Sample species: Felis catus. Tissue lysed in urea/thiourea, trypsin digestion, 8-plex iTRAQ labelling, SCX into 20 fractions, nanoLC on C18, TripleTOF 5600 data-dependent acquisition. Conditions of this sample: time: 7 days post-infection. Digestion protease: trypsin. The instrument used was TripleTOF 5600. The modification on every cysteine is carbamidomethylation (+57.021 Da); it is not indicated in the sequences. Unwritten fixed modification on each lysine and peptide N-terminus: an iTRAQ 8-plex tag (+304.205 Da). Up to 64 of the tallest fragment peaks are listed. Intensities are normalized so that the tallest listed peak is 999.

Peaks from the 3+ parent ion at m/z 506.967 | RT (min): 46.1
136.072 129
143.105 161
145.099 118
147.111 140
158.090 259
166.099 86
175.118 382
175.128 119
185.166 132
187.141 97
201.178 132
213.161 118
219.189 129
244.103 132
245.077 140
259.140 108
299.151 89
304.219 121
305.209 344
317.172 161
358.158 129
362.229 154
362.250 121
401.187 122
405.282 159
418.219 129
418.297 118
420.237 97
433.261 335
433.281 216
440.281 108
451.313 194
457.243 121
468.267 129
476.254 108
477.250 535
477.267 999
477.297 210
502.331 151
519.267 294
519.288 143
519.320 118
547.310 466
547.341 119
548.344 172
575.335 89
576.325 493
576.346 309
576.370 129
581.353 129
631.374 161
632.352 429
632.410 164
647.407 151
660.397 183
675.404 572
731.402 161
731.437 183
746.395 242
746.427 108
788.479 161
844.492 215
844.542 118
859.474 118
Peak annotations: 158.090 y1-NH3 | 175.118 y1 | 259.140 y2-NH3 | 305.209 whole tag | 433.261 b1 | 502.331 y4 | 519.320 a2 | 547.310 b2 | 631.374 y5 | 660.397 b3 | 746.395 y6 | 859.474 y7
Top hit: QNLLDELITR - 99%
PTMs: only the fixed ones | Elemental formula: C59[13C]7H115N18[15N]O21 | Share of listed intensity explained: 23% | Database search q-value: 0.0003 | Protein: t-SNARE coiled-coil homology domain-containing protein (STX8, A0ABI7XGM5) | Position in protein: 124-133 | Measured neutral mass: 1517.879 Da | Residues the ladder does not order: L7-T9